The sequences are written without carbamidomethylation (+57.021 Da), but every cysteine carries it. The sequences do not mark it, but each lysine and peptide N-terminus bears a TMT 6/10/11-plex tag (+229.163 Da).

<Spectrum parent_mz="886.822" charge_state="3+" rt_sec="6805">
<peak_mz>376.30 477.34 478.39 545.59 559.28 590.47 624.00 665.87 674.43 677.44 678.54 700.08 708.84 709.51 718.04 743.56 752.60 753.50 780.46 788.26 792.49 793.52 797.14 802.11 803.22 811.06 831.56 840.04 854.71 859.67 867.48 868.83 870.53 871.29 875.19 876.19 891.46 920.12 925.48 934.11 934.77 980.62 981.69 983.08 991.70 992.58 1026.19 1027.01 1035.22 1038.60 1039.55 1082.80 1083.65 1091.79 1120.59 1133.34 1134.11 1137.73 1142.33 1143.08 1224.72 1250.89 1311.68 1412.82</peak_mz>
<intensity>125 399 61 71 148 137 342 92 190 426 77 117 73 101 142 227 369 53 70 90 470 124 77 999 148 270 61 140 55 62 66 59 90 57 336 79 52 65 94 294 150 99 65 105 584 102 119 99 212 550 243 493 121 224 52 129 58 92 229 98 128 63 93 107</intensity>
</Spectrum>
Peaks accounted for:
376.30  y1
477.34  y2
478.39  y2 iso1
559.28  b8 2+
590.47  y3
624.00  b9 2+
674.43  b10 2+
677.44  y4
678.54  y4 iso1
708.84  b11-H2O 2+
718.04  b11 2+
752.60  b12-H2O 2+
780.46  b5
792.49  y5
793.52  y5 iso1
802.11  b13-H2O 2+
811.06  b13 2+
840.04  y13 2+
867.48  b6
891.46  y6
925.48  b15-NH3 2+ or b15-H2O 2+
934.11  b15 2+
980.62  b7
981.69  b7 iso1
991.70  b16 2+
1026.19  b17-H2O 2+
1035.22  b17 2+
1038.60  y7
1039.55  y7 iso1
1082.80  b18-H2O 2+
1091.79  b18 2+
1120.59  y8-NH3
1133.34  b19-H2O 2+
1137.73  y8
1142.33  b19 2+
1224.72  y9
1311.68  y10
1412.82  y11
Candidates, best first: {"LVSNHSLHETSSVFVDSLTK": "near certain, 99%"}
Chemical formula: C112[13C]8H194N28[15N]2O37
Monoisotopic mass: 2657.4430 Da
Cleavages seen: 15 of 19
From protein: Filamin-A (FLNA, P21333)
Residues: 2521-2540
Measured neutral mass: 2657.444 Da

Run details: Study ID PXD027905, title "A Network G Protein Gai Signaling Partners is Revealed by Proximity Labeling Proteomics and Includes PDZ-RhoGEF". Organism(s): Homo sapiens. Digestion protease: trypsin. Measured on Orbitrap Fusion (CID). Fragment m/z values are accurate only to about 0.5.